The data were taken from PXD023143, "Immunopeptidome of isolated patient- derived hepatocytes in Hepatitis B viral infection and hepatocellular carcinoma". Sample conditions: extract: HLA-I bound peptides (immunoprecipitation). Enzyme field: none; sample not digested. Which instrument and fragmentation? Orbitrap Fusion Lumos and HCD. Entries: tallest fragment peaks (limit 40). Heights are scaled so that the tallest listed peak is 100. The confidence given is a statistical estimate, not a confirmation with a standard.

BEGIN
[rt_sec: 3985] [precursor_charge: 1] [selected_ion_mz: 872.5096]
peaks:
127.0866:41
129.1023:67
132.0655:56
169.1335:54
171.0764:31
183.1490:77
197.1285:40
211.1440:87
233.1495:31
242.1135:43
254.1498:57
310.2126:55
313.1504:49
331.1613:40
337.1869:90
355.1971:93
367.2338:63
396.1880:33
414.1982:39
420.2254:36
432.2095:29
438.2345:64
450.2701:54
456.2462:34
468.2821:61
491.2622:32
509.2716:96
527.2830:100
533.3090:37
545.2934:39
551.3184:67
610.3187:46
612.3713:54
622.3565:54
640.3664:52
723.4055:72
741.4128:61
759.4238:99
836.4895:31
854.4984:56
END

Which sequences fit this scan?
LPVGTTATL, 99%

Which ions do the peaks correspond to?
233.1495: y2 | 759.4238: y8 | 211.1440: b2 | 310.2126: b3 | 367.2338: b4 | 468.2821: b5 | 640.3664: b7 | 741.4128: b8 | 545.2934: y6-18 | 450.2701: b5-18 | 551.3184: b6-18 | 622.3565: b7-18 | 723.4055: b8-18 | 183.1490: a2 | 612.3713: a7 | 854.4984: parent-18 | 169.1335: int(PV-28) | 197.1285: int(PV) | 254.1498: int(PVG) | 331.1613: int(GTTA) | 355.1971: int(PVGT) | 456.2462: int(PVGTT) | 527.2830: int(PVGTTA)

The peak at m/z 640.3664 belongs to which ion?
At m/z 640.3664 the ion is b7, which denotes the first 7 residues (LPVGTTA), charge 1+.

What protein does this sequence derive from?
Very-long-chain enoyl-CoA reductase (TECR, Q9NZ01), residues 68 to 76.

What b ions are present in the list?
b2, b3, b4, b5, b7 and b8.